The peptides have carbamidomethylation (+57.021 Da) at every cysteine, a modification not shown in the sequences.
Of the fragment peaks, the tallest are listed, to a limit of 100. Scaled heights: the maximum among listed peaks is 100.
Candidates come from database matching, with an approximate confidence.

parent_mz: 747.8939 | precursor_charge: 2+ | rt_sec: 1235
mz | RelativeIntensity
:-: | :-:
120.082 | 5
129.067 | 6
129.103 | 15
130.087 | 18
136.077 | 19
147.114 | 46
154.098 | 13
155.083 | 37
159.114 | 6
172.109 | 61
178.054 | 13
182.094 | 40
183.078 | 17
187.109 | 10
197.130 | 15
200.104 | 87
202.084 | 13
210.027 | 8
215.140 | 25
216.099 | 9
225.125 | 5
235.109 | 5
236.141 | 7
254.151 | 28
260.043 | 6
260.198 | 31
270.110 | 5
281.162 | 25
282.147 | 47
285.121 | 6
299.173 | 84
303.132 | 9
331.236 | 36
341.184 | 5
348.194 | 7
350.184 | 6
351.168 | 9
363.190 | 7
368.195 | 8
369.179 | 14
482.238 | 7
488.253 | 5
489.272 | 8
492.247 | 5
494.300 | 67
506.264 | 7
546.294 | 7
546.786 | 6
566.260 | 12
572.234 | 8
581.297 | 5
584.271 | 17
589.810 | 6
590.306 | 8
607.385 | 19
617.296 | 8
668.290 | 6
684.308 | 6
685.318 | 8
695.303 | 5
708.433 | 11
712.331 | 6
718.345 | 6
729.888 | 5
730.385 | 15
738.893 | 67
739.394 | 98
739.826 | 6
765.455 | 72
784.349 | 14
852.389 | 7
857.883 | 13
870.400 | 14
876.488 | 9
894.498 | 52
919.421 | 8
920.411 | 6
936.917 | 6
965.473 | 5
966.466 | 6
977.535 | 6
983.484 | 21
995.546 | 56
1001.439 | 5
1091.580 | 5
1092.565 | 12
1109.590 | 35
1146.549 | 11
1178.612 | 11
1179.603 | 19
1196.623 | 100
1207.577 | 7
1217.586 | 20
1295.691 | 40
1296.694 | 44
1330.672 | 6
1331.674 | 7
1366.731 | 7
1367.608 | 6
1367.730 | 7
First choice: QAVSNTEGTIYAIK, almost certain
Chemical formula: C65H107N17O23
Theoretical neutral mass: 1493.7726 Da
Matched intensity: 81%
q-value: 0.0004
From protein: Chaperone protein DnaK (hsp70, Q1Q6N6)
Position in protein: 61-74
Observed mass: 1493.773 Da
Order not fixed by the main ion series: none
Fragment ions: y1 at 147.114, y2 at 260.198, y3 at 331.236, y4 at 494.300, y5 at 607.385, y6 at 708.433, y7 at 765.455, y8 at 894.498, y9 at 995.546, y10 at 1109.590, y11 at 1196.623, y12 at 1295.691, y13 at 1366.731, b2 at 200.104, b3 at 299.173, y1-H2O at 129.103, y1-NH3 at 130.087, y8-H2O at 876.488, y9-H2O at 977.535, y9-H2O++ at 489.272, y10-H2O at 1091.580, y10-NH3 at 1092.565, y10-H2O++ at 546.294, y10-NH3++ at 546.786, y11-H2O at 1178.612, y11-NH3 at 1179.603, y11-H2O++ at 589.810, y11-NH3++ at 590.306, b2-H2O at 182.094, b2-NH3 at 183.078, b3-H2O at 281.162, b3-NH3 at 282.147, b4-H2O at 368.195, b4-NH3 at 369.179, b5-H2O at 482.238, b6-NH3 at 584.271, b7-H2O at 712.331, b9-H2O at 870.400, b10-H2O at 983.484, b11-H2O at 1146.549, b12-H2O at 1217.586, b13-H2O at 1330.672, a2 at 172.109, p-H2O++ at 738.893, int VS-CO at 159.114, int VS at 187.109, int TI-H2O at 197.130, int SN at 202.084, int TI at 215.140, int NT at 216.099, int YA at 235.109, int SNT-H2O at 285.121, int SNT at 303.132, int IYA at 348.194, immonium Y at 136.077, p-H2O++ iso1 at 739.394, y12 iso1 at 1296.694, b13-H2O iso1 at 1331.674, y13 iso1 at 1367.730

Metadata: organism=Candidatus Kuenenia stuttgartensis. Digested with trypsin. Acquisition: HCD on Orbitrap Fusion.